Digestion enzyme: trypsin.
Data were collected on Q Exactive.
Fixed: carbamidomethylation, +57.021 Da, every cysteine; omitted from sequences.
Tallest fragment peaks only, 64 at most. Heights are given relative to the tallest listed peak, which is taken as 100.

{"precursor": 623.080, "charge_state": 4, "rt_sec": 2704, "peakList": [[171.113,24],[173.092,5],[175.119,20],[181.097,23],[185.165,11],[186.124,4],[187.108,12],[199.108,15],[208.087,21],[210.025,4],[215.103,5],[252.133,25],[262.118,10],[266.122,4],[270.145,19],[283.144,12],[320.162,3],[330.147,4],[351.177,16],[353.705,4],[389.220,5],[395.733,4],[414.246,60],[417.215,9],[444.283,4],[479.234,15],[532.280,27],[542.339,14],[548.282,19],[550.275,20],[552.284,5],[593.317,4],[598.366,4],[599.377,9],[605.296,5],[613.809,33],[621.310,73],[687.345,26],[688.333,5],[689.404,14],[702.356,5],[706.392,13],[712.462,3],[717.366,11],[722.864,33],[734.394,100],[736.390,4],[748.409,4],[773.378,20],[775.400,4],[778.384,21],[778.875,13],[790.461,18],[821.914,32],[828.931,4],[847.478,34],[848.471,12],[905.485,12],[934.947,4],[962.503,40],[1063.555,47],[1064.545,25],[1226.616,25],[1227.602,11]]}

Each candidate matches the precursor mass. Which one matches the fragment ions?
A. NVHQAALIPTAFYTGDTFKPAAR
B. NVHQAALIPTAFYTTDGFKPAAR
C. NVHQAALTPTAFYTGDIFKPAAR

A - NVHQAALIPTAFYTGDTFKPAAR. Series b and y, matched ions: 22 for A, 20 for B and 10 for C.

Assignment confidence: 99%
Marked peaks: 171.113 int. PT-28, 173.092 int. TA, 175.119 y1, 181.097 int. PT-18, 186.124 a2, 199.108 int. PT, 252.133 int. PTA-18, 266.122 int. HQ, 270.145 int. PTA, 320.162 int. TAF, 351.177 b3, 395.733 y7^2+, 414.246 y4, 417.215 int. PTAF, 479.234 b4, 532.280 y10^2+, 542.339 y5, 548.282 y15^3+, 550.275 b5, 593.317 a6, 605.296 y11-17^2+, 613.809 y11^2+, 621.310 b6, 687.345 y12^2+, 689.404 y6, 717.366 b7-17, 722.864 y13^2+, 734.394 b7, 790.461 y7, 821.914 y15^2+, 847.478 b8, 905.485 y8, 962.503 y9, 1063.555 y10, 1226.616 y11